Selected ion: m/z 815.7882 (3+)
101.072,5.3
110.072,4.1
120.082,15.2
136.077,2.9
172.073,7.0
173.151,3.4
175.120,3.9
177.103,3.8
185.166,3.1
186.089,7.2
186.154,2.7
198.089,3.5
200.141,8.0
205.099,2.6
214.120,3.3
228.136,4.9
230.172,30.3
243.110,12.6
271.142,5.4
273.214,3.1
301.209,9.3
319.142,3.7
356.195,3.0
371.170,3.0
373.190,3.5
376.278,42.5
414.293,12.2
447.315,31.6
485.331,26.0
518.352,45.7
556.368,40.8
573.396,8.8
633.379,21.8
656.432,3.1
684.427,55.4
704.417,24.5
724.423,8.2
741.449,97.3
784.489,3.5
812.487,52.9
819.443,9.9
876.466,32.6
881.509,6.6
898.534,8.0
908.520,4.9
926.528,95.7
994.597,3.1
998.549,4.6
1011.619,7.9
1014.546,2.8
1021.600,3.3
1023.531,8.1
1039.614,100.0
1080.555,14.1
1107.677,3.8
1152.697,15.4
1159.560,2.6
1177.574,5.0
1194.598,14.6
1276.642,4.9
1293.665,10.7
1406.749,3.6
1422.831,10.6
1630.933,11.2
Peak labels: y1 = 376.28; y2 = 447.32; y3 = 518.35; y4 = 633.38; y5 = 704.42; y6 = 819.44; y7 = 876.47; y8 = 1023.53; y9 = 1080.56; y10 = 1194.60; y11 = 1293.67; y12 = 1406.75; b1 = 301.21; b2 = 414.29; b3 = 485.33; b4 = 556.37; b5 = 684.43; b6 = 741.45; b7 = 812.49; b8 = 926.53; b9 = 1039.61; b10 = 1152.70; b13 = 1422.83; y10-NH3 = 1177.57; y11-NH3 = 1276.64; b6-NH3 = 724.42; b8-H2O = 908.52; b9-H2O = 1021.60; a1 = 273.21; a5 = 656.43; a7 = 784.49; a8 = 898.53; a9 = 1011.62; int(NG) = 172.07; int(GF-CO) = 177.10; int(QG) = 186.09; int(NI-CO) = 200.14; int(GF) = 205.10; int(VN) = 214.12; int(NI) = 228.14; int(GAN) = 243.11; int(AAQ) = 271.14; int(NGF) = 319.14; int(GANI) = 356.20; int(QGAN) = 371.17; imm Q = 101.07; imm F = 120.08; cleaved tag = 230.17
Best hit: [+229.1629]-ALAAQGANIIVNGFGDADAAK[+229.1629]
Match confidence: 0.99
PTMs: a TMT 6/10/11-plex tag on the N-terminus and a TMT 6/10/11-plex tag on K21
Monoisotopic mass: 2444.3429 Da
Intensity explained: 93%
Bonds covered: 20 of 20
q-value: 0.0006
Protein: D-beta-hydroxybutyrate dehydrogenase (hbdH1, Q9X6U2)
Location: 23-43

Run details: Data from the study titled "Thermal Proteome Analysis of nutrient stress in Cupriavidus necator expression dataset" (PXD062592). The sample under study is from Cupriavidus necator H16. The sample: strain: H16; material: cells. The protein sample was treated with trypsin for digestion. Run on Q Exactive. The software merged each recognised isotope cluster into one peak at charge 1.